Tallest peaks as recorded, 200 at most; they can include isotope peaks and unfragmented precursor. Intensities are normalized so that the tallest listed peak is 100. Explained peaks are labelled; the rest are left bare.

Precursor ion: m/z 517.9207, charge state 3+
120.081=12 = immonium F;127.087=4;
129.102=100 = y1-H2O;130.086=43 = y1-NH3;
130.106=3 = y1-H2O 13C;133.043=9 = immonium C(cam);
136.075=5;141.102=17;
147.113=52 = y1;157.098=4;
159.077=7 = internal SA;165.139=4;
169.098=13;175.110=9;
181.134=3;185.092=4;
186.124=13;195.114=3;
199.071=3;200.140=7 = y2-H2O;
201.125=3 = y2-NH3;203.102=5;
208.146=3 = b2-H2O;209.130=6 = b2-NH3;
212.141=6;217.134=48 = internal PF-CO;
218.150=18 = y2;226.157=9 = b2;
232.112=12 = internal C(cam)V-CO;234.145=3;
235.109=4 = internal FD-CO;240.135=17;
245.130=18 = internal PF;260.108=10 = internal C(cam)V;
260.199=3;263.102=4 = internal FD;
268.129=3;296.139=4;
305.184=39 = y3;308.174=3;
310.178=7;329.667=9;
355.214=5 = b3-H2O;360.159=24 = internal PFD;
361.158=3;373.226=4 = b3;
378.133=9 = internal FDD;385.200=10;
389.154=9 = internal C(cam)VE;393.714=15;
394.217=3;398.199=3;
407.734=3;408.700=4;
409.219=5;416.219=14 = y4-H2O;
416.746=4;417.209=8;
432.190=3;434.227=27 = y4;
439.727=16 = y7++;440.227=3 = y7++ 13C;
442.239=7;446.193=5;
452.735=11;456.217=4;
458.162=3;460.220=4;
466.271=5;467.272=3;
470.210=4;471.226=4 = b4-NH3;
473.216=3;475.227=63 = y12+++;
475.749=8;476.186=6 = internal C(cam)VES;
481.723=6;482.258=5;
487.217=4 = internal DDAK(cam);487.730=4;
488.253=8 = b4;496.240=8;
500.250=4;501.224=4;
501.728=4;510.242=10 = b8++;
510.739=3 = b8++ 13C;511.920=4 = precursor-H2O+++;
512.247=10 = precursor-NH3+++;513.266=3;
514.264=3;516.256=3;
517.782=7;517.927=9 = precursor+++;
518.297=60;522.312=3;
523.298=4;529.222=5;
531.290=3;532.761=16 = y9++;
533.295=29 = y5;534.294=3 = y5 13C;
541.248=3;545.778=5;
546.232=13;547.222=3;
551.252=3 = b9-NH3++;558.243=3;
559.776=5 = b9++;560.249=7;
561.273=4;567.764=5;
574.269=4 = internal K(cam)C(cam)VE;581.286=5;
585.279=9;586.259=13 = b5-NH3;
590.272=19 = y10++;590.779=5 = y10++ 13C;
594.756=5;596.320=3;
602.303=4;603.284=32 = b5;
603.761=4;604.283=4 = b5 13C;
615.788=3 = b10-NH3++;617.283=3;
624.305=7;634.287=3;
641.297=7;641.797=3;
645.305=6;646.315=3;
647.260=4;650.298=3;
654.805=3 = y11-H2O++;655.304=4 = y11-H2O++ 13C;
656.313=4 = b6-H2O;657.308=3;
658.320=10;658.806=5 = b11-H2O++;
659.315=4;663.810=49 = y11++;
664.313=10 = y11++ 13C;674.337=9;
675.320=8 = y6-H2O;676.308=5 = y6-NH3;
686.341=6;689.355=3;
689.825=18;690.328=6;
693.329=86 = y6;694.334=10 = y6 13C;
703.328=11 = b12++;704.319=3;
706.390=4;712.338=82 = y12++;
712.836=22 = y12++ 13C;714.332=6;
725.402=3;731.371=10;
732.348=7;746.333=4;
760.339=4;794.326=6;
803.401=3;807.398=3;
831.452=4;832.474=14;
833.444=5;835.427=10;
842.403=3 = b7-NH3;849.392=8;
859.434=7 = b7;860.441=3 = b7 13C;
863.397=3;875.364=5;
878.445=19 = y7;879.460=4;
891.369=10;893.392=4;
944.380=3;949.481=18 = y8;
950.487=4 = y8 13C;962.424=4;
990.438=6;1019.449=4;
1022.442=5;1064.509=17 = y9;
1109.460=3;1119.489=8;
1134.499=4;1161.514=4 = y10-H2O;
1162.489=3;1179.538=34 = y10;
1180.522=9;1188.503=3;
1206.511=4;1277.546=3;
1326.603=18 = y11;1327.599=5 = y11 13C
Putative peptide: KPFDDAK(cam)C(cam)VESAK
Confidence: probable
Modifications: carbamidomethylation on K7 and carbamidomethylation on C8 | Molecular formula: C66H106N18O23S | Precursor mass error: +0.2 ppm | Bonds covered: 12 of 12 | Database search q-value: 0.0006 | Protein: Glutathione S-transferase A3 (Gsta3, P30115) | Protein positions: 205-217 | Neutral mass: 1550.740 Da

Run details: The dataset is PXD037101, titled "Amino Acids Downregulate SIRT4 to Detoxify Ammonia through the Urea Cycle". The material is from Mus musculus. Sample conditions: material: liver; extract: carbamyl-lysine peptide immunoenrichment. The protein sample was treated with trypsin for digestion. Precursors were fragmented using HCD; instrument: Orbitrap Fusion Lumos.